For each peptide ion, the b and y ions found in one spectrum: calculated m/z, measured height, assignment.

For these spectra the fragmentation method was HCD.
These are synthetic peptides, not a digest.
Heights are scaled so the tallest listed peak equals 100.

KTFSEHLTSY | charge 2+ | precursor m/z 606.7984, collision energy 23
182.081	23	y1
230.150	8	b2
269.113	65	y2
365.680	8	b6^2
370.161	31	y3
377.218	5	b3
422.222	15	b7^2
472.745	100	b8^2
483.245	9	y4
516.261	83	b9^2
593.293	12	b5
620.304	18	y5
730.352	31	b6
749.346	6	y6
836.378	12	y7
843.436	65	b7
944.484	46	b8
983.447	35	y8
1031.516	7	b9
1084.495	57	y9

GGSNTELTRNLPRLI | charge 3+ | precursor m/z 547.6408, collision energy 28
115.050	9	b2
132.102	3	y1
202.082	15	b3
245.186	2	y2
249.674	2	y4^2
316.125	3	b4
401.287	2	y3
417.173	4	b5
441.288	7	y7^2
458.728	2	b9^2
491.811	18	y8^2
498.340	39	y4
548.353	52	y9^2
572.291	2	b11^2
611.424	2	y5
612.875	68	y10^2
663.399	100	y11^2
720.420	64	y12^2
725.467	4	y6
755.410	21	b14^2
763.936	35	y13^2
1030.491	3	b10

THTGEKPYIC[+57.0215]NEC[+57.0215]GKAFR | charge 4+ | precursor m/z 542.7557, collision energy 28
175.119	7	y1
239.114	62	b2
289.674	2	y5^2
322.187	4	y2
340.162	8	b3
369.689	11	y6^2
376.190	4	b7^2
393.224	12	y3
491.232	4	y8^2
505.567	33	y12^3
514.264	2	b9^2
526.226	10	b5
548.266	8	y13^3
571.247	25	y9^2
578.341	15	y5
610.287	17	y15^3
627.790	24	y10^2
643.970	100	y16^3
654.321	9	b6
709.321	13	y11^2
715.822	4	b12^2
738.372	10	y6
757.848	47	y12^2
867.414	3	y7
914.437	2	b8
981.457	3	y8
1141.488	3	y9

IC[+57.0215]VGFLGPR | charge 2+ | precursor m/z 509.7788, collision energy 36
175.119	3	y1
272.172	3	y2
274.122	29	b2
329.193	12	y3
442.277	11	y4
589.346	9	y5
646.367	87	y6
745.436	100	y7
905.466	50	y8

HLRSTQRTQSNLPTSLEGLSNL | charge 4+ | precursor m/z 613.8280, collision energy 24
132.102	81	y1
246.145	25	y2
333.177	17	y3
474.924	17	b12^3
503.282	6	y5
507.274	3	b13^3
540.957	8	b14^3
569.968	22	b15^3
595.331	17	b5
598.318	11	b10^2
607.662	19	b16^3
650.677	36	b17^3
655.340	14	b11^2
669.684	100	b18^3
707.378	6	b19^3
711.882	56	b12^2
734.721	22	y20^3
736.389	25	b20^3
810.932	14	b14^2
854.448	28	b15^2
910.990	17	b16^2
975.511	8	b17^2
1004.022	53	b18^2